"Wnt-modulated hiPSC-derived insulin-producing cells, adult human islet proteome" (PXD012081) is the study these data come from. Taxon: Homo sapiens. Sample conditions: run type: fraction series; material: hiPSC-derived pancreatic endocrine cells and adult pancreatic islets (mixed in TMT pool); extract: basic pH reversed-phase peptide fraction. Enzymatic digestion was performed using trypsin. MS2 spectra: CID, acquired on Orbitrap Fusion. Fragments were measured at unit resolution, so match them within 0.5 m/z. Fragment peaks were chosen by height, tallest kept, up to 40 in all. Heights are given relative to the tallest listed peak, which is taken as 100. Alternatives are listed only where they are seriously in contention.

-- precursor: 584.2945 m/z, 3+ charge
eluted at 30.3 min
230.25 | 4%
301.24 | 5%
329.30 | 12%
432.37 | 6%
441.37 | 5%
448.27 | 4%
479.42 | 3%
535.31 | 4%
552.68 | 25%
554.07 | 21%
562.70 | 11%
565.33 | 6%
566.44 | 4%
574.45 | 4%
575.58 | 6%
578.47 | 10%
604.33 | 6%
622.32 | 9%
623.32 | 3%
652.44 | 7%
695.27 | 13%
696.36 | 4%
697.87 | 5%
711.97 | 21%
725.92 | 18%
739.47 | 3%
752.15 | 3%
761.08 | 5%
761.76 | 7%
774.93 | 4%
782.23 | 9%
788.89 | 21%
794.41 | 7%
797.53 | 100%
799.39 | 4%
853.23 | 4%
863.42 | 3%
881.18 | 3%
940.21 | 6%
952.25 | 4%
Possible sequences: {"[TMT6plex]-AFSC[Carbamidomethyl]VSAC[Carbamidomethyl]GPRPGR": "99%"}
PTMs: a TMT 6/10/11-plex tag on the N-terminus, carbamidomethylation on C4 and carbamidomethylation on C8 | Elemental formula: C70[13C]4H120N23[15N]O21S2 | Precursor mass error: +0.6 ppm | Explained intensity: 39% | Bonds covered: 8 of 13 | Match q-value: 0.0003 | Measured neutral mass: 1749.862 Da
Fragment ions: {"b(1)+": 301.24, "y(3)+": 329.30, "b(2)+": 448.27, "y(9)++": 479.42, "b(3)+": 535.31, "y(5)-NH3+": 565.33, "precursor-H2O+++": 578.47, "y(6)-NH3+": 622.32, "y(6)-NH3+ M+1": 623.32, "y(12)++": 652.44, "b(4)+": 695.27, "b(4)+ M+1": 696.36, "b(11)++": 711.97, "y(13)++": 725.92, "b(13)++": 788.89, "b(5)+": 794.41, "y(7)+": 799.39, "b(6)-H2O+": 863.42}